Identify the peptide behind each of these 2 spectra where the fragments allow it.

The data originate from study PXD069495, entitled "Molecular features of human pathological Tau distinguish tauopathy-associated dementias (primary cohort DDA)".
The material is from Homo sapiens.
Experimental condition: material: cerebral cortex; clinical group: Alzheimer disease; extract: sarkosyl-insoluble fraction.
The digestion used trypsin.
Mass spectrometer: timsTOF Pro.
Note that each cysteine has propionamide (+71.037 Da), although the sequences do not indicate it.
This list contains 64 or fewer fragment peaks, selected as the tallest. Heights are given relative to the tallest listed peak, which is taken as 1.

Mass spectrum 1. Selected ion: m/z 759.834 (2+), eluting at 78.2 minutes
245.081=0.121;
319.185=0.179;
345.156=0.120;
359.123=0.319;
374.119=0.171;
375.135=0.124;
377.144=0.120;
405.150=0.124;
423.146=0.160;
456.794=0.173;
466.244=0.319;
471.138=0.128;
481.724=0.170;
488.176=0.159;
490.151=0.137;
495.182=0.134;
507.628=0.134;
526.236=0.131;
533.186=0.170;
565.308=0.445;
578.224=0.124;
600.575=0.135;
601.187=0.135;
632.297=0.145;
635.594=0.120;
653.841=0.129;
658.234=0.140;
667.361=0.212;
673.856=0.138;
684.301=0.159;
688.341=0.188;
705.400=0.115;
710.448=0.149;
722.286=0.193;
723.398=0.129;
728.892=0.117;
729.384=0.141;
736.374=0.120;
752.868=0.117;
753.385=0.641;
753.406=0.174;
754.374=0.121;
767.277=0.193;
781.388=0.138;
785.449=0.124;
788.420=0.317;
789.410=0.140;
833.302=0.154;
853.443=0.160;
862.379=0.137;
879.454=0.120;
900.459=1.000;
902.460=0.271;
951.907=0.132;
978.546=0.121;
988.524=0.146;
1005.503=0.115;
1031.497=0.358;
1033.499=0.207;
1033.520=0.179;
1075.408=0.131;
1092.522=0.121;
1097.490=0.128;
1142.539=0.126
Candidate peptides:
1. N(+0.98)ENEMFSTVFSGR: 0.80
2. NEN(+0.98)EMFSTVFSGR: 0.20
Same sequence; the site is what is uncertain.
Peak identities, assuming the first:
b2 245.081
b3 359.123
int. NEM 375.135
y4 466.244
b4-NH3 471.138
y5 565.308
b5-H2O 601.187
y7-NH3 736.374
y7 753.385
y8 900.459
y9 1031.497
y10-H2O 1142.539

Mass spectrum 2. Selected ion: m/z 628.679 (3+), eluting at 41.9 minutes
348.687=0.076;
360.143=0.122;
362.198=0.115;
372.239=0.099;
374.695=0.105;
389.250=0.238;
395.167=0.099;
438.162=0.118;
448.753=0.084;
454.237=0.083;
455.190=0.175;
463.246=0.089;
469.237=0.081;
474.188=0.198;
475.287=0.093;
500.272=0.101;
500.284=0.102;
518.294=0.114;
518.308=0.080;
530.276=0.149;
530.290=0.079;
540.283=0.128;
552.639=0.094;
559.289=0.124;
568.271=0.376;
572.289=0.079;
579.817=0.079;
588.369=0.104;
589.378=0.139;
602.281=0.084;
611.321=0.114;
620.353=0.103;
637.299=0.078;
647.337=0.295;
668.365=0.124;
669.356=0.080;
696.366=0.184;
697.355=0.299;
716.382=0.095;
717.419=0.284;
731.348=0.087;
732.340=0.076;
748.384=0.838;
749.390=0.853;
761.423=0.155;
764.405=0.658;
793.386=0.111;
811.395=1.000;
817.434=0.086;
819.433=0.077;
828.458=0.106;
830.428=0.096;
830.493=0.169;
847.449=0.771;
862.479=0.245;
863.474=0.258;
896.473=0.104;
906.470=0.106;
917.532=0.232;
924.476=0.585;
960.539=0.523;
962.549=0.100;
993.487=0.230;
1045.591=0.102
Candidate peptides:
1. DLKPNGAN(+0.98)ILVTEENKK: 0.60
2. DLKPN(+0.98)GANILVTEENKK: 0.35
Same sequence; the site is what is uncertain.
Peak identities, assuming the first:
b7^2 348.687
int. TEE 360.143
y6^2 374.695
y3 389.250
int. PNGAN(+0.98) 455.190
y4-H2O 500.284
y4 518.294
y15^3 552.639
int. PNGAN(+0.98)I 568.271
y5 647.337
b7 696.366
y6-NH3 731.348
y6 748.384
y14^2 764.405
b8-H2O 793.386
b8 811.395
y15^2 828.458
y7-NH3 830.428
y7 847.449
b9-H2O 906.470
b9 924.476
y8 960.539